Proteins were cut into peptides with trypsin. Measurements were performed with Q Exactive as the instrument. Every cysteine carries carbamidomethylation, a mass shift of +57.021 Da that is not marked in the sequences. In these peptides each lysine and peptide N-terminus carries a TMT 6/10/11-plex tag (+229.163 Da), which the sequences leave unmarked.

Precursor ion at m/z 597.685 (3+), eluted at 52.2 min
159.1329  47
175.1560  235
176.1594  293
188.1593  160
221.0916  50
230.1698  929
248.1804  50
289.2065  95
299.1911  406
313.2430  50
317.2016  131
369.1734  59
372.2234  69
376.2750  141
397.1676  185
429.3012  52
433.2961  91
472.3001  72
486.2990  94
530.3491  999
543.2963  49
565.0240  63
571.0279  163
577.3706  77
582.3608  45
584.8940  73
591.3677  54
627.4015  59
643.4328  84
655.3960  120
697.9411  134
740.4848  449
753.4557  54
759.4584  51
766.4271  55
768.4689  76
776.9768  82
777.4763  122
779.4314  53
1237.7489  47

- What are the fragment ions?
  376.2750: y1 +K | 433.2961: y2 +G | 530.3491: y3 +P | 643.4328: y4 +L | 740.4848: y5 +P | 584.8940: y7²⁺ +AK | 697.9411: y9²⁺ +PE | 397.1676: b1 +S[+79.9663] | 582.3608: b7-H3PO4²⁺ | 369.1734: a1 | 565.0240: precursor-H3PO4³⁺ | 655.3960: internal PEAK | 230.1698: intact tag

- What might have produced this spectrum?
  S[+79.9663]PEAKPLPGK
Match probability: 0.99
Alternatives: n/a

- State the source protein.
  28S rRNA (cytosine(4447)-C(5))-methyltransferase (NOP2, P46087), residues 67 to 76.

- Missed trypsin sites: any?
  None were missed.